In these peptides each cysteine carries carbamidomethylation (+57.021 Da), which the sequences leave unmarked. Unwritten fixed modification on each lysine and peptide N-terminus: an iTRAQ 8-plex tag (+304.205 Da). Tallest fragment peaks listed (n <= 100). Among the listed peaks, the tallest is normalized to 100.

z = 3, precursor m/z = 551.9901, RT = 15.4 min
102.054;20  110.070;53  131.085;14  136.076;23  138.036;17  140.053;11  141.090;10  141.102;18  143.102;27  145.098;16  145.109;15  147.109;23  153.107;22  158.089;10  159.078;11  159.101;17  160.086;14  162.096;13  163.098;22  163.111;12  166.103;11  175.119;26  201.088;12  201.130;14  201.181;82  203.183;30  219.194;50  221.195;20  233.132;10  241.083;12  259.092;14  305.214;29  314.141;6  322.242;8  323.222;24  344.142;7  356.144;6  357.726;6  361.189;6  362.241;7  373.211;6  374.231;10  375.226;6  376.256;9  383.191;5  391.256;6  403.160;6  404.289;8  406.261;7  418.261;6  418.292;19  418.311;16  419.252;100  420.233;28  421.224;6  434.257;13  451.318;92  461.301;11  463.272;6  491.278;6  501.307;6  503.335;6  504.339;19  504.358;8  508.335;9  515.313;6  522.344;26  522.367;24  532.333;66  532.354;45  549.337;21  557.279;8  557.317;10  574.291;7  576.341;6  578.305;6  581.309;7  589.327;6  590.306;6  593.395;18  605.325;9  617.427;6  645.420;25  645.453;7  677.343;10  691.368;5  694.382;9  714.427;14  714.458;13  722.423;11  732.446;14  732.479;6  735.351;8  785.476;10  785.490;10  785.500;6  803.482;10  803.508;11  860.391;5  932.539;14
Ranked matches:
1) NILSAEEAAK, probability 99%
PTMs: only the fixed ones | Elemental formula: C58[13C]14H124N18[15N]2O23 | Bond coverage: 9 of 9 | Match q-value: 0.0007 | Stretches of unproven order: none
Ion assignments: 102.054 immonium E, 391.256 a1, 419.252 b1, 451.318 y1, 504.339 a2, 515.313 b2-NH3, 522.344 y2, 532.333 b2, 593.395 y3, 617.427 a3, 645.420 b3, 714.458 b4-H2O, 722.423 y4, 732.446 b4, 785.476 b5-H2O, 803.482 b5, 932.539 b6

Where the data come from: The sample under study is from Arachis hypogaea. Conditions of this sample: run type: fraction series; material: shell; extract: high-pH reversed-phase peptide fraction; itraq channels: mixed treatment conditions. Protein digestion was performed with trypsin. Data were collected on TripleTOF 5600.